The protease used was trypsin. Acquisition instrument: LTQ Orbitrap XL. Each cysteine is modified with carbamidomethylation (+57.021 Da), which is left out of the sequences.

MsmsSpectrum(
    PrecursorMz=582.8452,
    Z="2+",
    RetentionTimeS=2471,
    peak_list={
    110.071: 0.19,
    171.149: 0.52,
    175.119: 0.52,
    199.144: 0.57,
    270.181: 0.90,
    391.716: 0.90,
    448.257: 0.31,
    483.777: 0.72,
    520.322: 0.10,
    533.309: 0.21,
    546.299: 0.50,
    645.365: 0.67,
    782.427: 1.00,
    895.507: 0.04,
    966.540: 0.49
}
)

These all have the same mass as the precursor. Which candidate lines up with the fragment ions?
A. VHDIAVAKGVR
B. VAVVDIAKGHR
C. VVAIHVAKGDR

C.

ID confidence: confident, 99%
Ions assigned:
782.427: y7
270.181: b3
391.716: y7(2+)
483.777: y9(2+)
645.365: y6
199.144: b2
171.149: a2
175.119: y1
546.299: y5
966.540: y9
448.257: y8(2+)
533.309: y10(2+)
110.071: imm H
520.322: b5
895.507: y8